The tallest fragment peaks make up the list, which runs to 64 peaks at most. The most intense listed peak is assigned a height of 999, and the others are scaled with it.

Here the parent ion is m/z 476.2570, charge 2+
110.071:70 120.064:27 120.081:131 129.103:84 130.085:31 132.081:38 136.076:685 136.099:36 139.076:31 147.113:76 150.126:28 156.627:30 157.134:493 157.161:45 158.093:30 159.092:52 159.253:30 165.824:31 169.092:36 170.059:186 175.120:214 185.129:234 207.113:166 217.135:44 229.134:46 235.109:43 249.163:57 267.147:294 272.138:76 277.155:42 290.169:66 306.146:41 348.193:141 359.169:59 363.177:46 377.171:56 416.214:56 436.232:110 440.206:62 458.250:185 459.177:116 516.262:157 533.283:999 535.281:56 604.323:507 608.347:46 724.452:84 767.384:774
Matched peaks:
F immonium 120.081
Y immonium 136.076
a2 157.134
y1-NH3 158.093
y1 175.120
b2 185.129
YA-CO internal 207.113
YA internal 235.109
LY-CO internal 249.163
y4^2 267.147
y2-NH3 272.138
LY internal 277.155
b3 348.193
y3 436.232
y4-NH3 516.262
y4 533.283
y5 604.323
y6 767.384
Call: ALYAPFNR (95%)
Mods: none; Monoisotopic mass: 950.4974 Da; Cleavages seen: 5 of 7; Order taken from the database: A1-L2, F6-N7

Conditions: Metaproteomic profiling of the symbiont-bearing trophosome of a methane-seep tubeworm, integrated with symbiont genome and holobiont transcriptome data, to study host-symbiont interdependence. Trophosome tissue from three individuals served as replicates; there are no experimental treatment groups. Conditions of this sample: organism: Paraescarpia echinospica with endosymbiont; material: trophosome; setting: deep-sea cold seep. Protein digestion was performed with trypsin. The spectra were recorded on LTQ Orbitrap.